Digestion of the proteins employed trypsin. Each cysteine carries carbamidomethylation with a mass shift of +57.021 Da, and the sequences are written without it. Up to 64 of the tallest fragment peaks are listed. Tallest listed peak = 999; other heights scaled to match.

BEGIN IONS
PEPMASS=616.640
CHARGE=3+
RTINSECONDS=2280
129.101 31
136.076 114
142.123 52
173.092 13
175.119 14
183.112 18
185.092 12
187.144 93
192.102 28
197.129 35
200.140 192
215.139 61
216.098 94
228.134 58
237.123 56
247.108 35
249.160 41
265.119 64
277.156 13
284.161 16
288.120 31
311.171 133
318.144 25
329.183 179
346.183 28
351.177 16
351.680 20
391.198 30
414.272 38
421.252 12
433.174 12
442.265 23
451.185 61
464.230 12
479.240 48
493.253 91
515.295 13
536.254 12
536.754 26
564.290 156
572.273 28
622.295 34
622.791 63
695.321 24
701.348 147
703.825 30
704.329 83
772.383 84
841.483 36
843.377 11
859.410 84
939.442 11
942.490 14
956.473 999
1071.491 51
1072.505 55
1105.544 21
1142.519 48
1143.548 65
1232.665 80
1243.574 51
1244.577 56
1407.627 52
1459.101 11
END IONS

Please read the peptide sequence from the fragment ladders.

For the precursor at m/z 616.640 in charge state 3+, the neutral mass is 1846.898 Da.

Starting from water plus a proton (19.018), the y series reads from the C-terminus:
y1 175.119: +156.101 = R
y3 346.183: +171.064 = a gap that could be G + N
y4 493.253: +147.070 = F
y5 564.290: +71.037 = A
y6 701.348: +137.058 = H
y7 772.383: +71.035 = A
y8 859.410: +87.027 = S
y9 956.473: +97.063 = P
y10 1071.491: +115.018 = D
y11 1142.519: +71.028 = A
y12 1243.574: +101.055 = T
From the last y ion to the intact peptide (MH+): 604.33 = residues left unassigned

b series read N-terminus first; origin at a proton (1.007):
b2 215.139: +214.132 = a gap that could be L/I + T
b3 329.183: +114.044 = N
b4 442.265: +113.082 = L/I

Between the cleavages of b 442.265 and y 1243.574, by the precursor mass: 163.07 = Y

Sequence with mass gaps: <gap 214.132>NLYTADPSAHAF<gap 171.064>R. Mass does not tell L from I, so L stands for either.

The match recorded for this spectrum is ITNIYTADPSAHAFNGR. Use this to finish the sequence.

Gap 214.132 -> IT (214.132)
Gap 171.064 -> NG (171.064)
Whole peptide: calculated 1846.896 Da, measured 1846.898.

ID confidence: 0.99
Interpreted peaks: 956.473 (y9), 200.140 (int. NI-CO), 329.183 (b3), 564.290 (y5), 701.348 (y6), 311.171 (b3-H2O), 136.076 (Imm-Y), 216.098 (int. TN), 187.144 (a2), 493.253 (y4), 859.410 (y8), 772.383 (y7), 265.119 (int. YT), 215.139 (b2), 451.185 (int. YTAD), 228.134 (int. NI), 1244.577 (y12 iso1), 237.123 (int. YT-CO), 1243.574 (y12), 1071.491 (y10), 1142.519 (y11), 249.160 (int. IY-CO), 414.272 (a4), 197.129 (b2-H2O), 247.108 (int. YT-H2O), 622.295 (y12^2+), 288.120 (int. TAD), 391.198 (int. NIY), 703.825 (y13^2+), 346.183 (y3), 695.321 (y13-NH3^2+), 442.265 (b4), 351.177 (y6^2+), 175.119 (y1), 173.092 (int. TA), 277.156 (int. IY), 536.254 (y10^2+), 185.092 (int. PS), 939.442 (y9-NH3)